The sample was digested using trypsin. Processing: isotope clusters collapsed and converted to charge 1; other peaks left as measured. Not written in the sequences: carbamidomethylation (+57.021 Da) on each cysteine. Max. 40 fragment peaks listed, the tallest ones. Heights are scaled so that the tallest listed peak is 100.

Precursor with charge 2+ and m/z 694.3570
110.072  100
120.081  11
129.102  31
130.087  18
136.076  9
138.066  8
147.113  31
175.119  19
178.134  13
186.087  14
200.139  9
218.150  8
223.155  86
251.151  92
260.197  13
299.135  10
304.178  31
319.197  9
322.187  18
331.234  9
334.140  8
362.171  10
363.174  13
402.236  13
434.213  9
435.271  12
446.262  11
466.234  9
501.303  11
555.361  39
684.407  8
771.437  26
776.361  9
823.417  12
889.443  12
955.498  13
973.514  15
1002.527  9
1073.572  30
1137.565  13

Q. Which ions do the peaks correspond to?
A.
110.072: imm(H)
129.102: y(1)-H2O
130.087: y(1)-NH3
147.113: y(1)
200.139: y(2)-H2O
218.150: y(2)
223.155: a(2)
251.151: b(2)
304.178: b(3)-H2O
319.197: y(3)
322.187: b(3)
402.236: y(4)-CH4SO
435.271: b(4)
466.234: y(4)
501.303: y(5)-CH4SO
776.361: y(7)-CH4SO
823.417: b(7)
889.443: y(8)-CH4SO
1002.527: y(9)-CH4SO
1073.572: y(10)-CH4SO
1137.565: y(10)

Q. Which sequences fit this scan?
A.
1) HLALLCDVM(ox)TAK (high, 99%)

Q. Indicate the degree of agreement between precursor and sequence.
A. Calculated m/z 694.3572 implies an error of -0.4 ppm.

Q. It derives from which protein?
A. DNA-directed RNA polymerase subunit (LOC118270285, A0A2H1W8D6, Spodoptera frugiperda), residues 1388 to 1399 (other genes whose proteins hold it: 1).

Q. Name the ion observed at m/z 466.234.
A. The ion observed at m/z 466.234 is y(4). It represents the last 4 residues (MTAK), charge 1+.

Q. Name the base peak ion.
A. The ion imm(H) accounts for m/z 110.072: the immonium ion of histidine.